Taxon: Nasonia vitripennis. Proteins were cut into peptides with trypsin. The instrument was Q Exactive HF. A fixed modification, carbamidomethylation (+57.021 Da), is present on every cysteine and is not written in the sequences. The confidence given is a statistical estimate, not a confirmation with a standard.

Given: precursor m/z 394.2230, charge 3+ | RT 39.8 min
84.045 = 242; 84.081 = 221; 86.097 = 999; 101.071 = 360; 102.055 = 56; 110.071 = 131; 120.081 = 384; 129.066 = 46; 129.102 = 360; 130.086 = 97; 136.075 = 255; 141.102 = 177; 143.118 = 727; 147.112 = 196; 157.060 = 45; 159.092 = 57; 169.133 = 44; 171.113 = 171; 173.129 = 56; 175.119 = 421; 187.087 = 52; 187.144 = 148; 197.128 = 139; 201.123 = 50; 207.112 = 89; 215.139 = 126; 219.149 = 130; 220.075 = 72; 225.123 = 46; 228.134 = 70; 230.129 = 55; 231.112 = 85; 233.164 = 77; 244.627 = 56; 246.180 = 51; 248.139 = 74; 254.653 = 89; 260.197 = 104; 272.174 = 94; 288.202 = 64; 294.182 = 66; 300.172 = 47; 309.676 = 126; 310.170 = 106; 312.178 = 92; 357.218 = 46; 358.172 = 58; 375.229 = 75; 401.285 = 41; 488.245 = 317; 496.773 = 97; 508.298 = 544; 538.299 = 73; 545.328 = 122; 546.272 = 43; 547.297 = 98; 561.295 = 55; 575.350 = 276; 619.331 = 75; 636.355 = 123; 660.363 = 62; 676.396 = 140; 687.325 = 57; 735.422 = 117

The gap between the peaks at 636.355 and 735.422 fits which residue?
Taking the difference yields 99.067, in agreement with valine (V), residue mass 99.068.

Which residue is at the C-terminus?
The residue is arginine (R).

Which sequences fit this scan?
GLQFVQPVHR [confident, 99%]

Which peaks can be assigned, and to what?
175.119	y1
312.178	y2
508.298	y4
254.653	y4^2
636.355	y5
735.422	y6
171.113	b2
619.331	y5-NH3
310.170	y5-NH3^2
143.118	a2
169.133	internal PV-CO
197.128	internal PV
228.134	internal VQ
84.045	imm(Q-NH3)
86.097	imm(L/I)
101.071	imm(Q)
110.071	imm(H)
120.081	imm(F)

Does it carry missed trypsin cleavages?
Zero missed sites.

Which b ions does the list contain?
b2.

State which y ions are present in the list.
y1, y2, y4, y5 and y6.

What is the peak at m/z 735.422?
m/z 735.422 is due to y6, that is, the last 6 residues (VQPVHR), charge 1+.